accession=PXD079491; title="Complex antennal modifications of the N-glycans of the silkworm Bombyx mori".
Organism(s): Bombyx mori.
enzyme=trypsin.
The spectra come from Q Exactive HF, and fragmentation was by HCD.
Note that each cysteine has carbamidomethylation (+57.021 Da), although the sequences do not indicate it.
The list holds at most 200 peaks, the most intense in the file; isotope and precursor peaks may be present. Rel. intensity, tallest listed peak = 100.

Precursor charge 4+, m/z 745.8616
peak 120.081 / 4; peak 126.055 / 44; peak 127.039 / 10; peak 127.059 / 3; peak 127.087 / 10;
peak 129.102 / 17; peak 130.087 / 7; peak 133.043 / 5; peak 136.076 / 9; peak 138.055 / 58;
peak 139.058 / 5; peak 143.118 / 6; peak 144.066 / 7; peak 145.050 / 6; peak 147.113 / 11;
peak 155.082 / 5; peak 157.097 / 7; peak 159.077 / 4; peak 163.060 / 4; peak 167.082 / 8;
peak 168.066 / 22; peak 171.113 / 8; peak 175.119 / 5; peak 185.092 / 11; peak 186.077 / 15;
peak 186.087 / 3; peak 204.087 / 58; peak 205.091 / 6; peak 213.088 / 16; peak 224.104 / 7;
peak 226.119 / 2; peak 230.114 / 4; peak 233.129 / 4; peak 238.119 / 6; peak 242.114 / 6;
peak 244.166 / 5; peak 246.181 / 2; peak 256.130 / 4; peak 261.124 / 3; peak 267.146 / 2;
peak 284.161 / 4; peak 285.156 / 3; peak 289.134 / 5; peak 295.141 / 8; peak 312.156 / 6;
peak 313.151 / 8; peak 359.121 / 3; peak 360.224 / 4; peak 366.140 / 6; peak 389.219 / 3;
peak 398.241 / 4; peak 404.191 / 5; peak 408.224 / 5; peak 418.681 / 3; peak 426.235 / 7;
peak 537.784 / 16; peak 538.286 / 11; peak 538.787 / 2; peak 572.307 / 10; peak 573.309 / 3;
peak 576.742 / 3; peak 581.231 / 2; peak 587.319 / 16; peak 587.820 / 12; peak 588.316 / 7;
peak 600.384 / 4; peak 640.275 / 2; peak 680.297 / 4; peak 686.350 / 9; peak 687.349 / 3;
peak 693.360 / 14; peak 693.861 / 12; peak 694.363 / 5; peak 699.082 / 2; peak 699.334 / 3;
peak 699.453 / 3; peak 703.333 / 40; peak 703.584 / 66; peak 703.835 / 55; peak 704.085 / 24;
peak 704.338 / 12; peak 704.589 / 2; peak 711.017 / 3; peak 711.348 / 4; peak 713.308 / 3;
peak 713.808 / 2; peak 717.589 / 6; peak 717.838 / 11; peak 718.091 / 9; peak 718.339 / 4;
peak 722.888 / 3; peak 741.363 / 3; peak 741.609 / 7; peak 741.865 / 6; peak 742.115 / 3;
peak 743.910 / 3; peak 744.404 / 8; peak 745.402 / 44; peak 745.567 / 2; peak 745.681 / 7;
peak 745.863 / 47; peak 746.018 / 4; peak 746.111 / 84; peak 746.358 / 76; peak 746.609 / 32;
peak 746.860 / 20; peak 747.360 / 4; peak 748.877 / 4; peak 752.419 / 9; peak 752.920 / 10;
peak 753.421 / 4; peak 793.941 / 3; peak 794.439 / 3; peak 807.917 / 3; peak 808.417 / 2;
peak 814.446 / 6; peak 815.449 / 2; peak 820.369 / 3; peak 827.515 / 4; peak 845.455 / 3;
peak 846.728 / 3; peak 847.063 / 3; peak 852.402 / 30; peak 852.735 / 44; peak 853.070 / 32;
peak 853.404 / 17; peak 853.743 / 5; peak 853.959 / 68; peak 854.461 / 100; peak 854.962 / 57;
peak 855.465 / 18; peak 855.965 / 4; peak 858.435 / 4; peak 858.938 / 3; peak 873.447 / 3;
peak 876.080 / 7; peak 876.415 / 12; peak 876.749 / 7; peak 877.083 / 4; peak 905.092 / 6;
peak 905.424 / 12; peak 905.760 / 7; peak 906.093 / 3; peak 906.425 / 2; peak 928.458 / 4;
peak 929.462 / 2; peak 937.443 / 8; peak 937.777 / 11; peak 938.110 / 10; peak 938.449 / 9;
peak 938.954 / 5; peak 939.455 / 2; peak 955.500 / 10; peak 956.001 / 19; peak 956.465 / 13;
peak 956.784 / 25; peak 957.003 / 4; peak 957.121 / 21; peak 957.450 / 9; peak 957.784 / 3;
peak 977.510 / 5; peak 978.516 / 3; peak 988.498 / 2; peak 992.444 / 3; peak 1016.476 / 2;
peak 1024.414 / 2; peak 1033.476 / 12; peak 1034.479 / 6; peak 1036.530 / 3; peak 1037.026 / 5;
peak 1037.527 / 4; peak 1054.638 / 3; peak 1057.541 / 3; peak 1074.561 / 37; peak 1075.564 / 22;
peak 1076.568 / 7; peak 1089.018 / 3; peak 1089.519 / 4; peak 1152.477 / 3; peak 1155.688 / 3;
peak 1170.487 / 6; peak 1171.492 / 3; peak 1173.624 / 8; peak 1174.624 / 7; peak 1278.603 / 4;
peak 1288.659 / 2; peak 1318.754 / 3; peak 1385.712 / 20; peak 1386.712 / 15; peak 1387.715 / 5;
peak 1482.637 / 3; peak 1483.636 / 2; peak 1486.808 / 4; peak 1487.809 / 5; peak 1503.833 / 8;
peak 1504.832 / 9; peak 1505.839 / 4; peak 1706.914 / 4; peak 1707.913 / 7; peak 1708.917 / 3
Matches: {"IGPSAPSGHSDVCTTQPDVPYKNPDNVK": "99%"}
PTMs: only the fixed ones | Calculated monoisotopic mass: 2979.4032 Da | Precursor mass error: +4.7 ppm | Explained intensity: 51% | Bonds covered: 19 of 27 | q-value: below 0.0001
Explained peaks: 129.102 -> y1-H2O | 130.087 -> y1-NH3 | 133.043 -> imm. C(cam) | 136.076 -> imm. Y | 143.118 -> a2 | 147.113 -> y1 | 171.113 -> b2 | 224.104 -> int. GPS-H2O | 238.119 -> int. PSA-H2O | 242.114 -> int. GPS | 246.181 -> y2 | 256.130 -> int. PSA | 312.156 -> int. PDV | 313.151 -> int. GPSA | 360.224 -> y3 | 389.219 -> int. PYK | 398.241 -> a5 | 408.224 -> b5-H2O | 426.235 -> b5 | 537.784 -> y9²⁺ | 538.286 -> y9²⁺ isotope | 538.787 -> y9²⁺ 2nd isotope | 572.307 -> y5 | 573.309 -> y5 isotope | 581.231 -> int. PSGHSD | 587.319 -> y10²⁺ | 587.820 -> y10²⁺ isotope | 686.350 -> y6 | 687.349 -> y6 isotope | 693.360 -> y12²⁺ | 693.861 -> y12²⁺ isotope | 694.363 -> y12²⁺ 2nd isotope | 703.333 -> y26⁴⁺ | 703.584 -> y26⁴⁺ isotope | 703.835 -> y26⁴⁺ 2nd isotope | 704.085 -> y26⁴⁺ 3rd isotope | 717.589 -> y27⁴⁺ | 717.838 -> y27⁴⁺ isotope | 718.091 -> y27⁴⁺ 2nd isotope | 718.339 -> y27⁴⁺ 3rd isotope | 741.363 -> p-H2O⁴⁺ | 741.609 -> p-NH3⁴⁺ | 741.865 -> p-NH3⁴⁺ isotope | 742.115 -> p-NH3⁴⁺ 2nd isotope | 745.863 -> p⁴⁺ | 746.111 -> p⁴⁺ isotope | 746.358 -> p⁴⁺ 2nd isotope | 746.609 -> p⁴⁺ 3rd isotope | 748.877 -> y13-NH3²⁺ | 807.917 -> y14²⁺ | 808.417 -> y14²⁺ isotope | 814.446 -> y7 | 815.449 -> y7 isotope | 852.402 -> y23³⁺ | 852.735 -> y23³⁺ isotope | 853.070 -> y23³⁺ 2nd isotope | 853.404 -> y23³⁺ 3rd isotope | 858.435 -> y15²⁺ | 858.938 -> y15²⁺ isotope | 876.080 -> y24³⁺ | 876.415 -> y24³⁺ isotope | 876.749 -> y24³⁺ 2nd isotope | 877.083 -> y24³⁺ 3rd isotope | 905.092 -> y25³⁺ | 905.424 -> y25³⁺ isotope | 905.760 -> y25³⁺ 2nd isotope | 906.093 -> y25³⁺ 3rd isotope | 937.443 -> y26³⁺ | 937.777 -> y26³⁺ isotope | 938.110 -> y26³⁺ 2nd isotope | 938.449 -> y26³⁺ 3rd isotope | 977.510 -> y8 | 978.516 -> y8 isotope | 1057.541 -> y9-NH3 | 1074.561 -> y9 | 1075.564 -> y9 isotope | 1076.568 -> y9 2nd isotope | 1089.018 -> y19²⁺ | 1089.519 -> y19²⁺ isotope | 1173.624 -> y10 | 1174.624 -> y10 isotope | 1288.659 -> y11 | 1385.712 -> y12 | 1386.712 -> y12 isotope | 1387.715 -> y12 2nd isotope
Further peaks fit a co-eluting peptide: DADGVCEGVAIGGDR (2+, m/z 745.83): 175.119 -> y1 | 359.121 -> b4 | 404.191 -> y4 | 588.316 -> y6 | 744.404 -> y8 | 873.447 -> y9 | 1033.476 -> y10